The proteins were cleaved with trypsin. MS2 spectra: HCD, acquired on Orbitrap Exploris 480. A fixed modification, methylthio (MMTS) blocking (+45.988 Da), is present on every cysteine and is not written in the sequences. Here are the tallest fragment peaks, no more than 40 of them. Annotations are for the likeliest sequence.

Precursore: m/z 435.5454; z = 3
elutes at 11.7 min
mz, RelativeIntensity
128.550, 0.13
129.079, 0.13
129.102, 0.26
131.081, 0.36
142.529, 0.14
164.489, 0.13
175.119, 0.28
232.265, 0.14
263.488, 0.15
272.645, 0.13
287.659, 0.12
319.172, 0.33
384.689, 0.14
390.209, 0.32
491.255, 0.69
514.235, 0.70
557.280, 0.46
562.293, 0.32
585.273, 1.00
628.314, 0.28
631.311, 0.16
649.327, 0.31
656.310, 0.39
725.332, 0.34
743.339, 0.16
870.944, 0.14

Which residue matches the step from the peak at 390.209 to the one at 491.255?
With a residue mass of 101.048, threonine (T) matches the gap of 101.046.

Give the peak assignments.
y1 (175.119), y3 (319.172), y4 (390.209), y5 (491.255), y6 (562.293), y7 (649.327), b6 (514.235), b7 (585.273), b8 (656.310), b9 (743.339), y6-H2O++ (272.645), y7-H2O (631.311), b9-H2O (725.332), a7 (557.280), a8 (628.314)

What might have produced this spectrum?
RGEGGGAASATAGSR 0.99

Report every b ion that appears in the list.
b6, b7, b8 and b9.

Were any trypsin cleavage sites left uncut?
After R1; 1 in total.

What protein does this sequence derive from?
DNA topoisomerase I (AXG93_1247s1150, A0A176WPS1), residues 53 to 67.